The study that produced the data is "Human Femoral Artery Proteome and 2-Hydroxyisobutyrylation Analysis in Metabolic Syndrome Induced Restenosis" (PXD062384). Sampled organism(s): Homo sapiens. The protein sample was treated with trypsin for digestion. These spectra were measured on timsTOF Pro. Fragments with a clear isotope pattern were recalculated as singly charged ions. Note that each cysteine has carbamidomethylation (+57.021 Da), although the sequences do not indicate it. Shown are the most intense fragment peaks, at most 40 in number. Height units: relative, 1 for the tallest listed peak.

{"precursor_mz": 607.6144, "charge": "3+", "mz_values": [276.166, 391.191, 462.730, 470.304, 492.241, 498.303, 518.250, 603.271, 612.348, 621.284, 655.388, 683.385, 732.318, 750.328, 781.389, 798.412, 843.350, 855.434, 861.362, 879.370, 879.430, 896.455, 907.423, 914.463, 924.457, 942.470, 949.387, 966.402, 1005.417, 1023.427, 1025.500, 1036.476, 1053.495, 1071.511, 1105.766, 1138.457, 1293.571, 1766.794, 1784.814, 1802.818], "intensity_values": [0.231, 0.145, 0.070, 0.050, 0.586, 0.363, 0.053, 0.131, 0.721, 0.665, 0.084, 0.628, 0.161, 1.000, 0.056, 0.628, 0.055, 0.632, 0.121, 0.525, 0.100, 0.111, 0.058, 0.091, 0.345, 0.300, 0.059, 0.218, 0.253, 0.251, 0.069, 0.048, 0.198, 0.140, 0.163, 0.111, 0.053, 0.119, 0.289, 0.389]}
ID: RVIENADGSEEETDTR - 0.99
Theoretical neutral mass: 1819.8184 Da
Bond coverage: 11 of 15
Species: Homo sapiens
Neutral mass: 1819.821 Da
Annotated peaks: y2 276.166 | y3 391.191 | y4 492.241 | y5 621.284 | y6 750.328 | y7 879.370 | y8 966.402 | y9 1023.427 | y10 1138.457 | b4 498.303 | b5 612.348 | b6 683.385 | b7 798.412 | b8 855.434 | b9 942.470 | b10 1071.511 | y5-H2O 603.271 | y6-H2O 732.318 | y7-H2O 861.362 | y8-NH3 949.387 | y9-H2O 1005.417 | b7-NH3 781.389 | b9-H2O 924.457 | b9-H2O^2 462.730 | b10-H2O 1053.495 | a6 655.388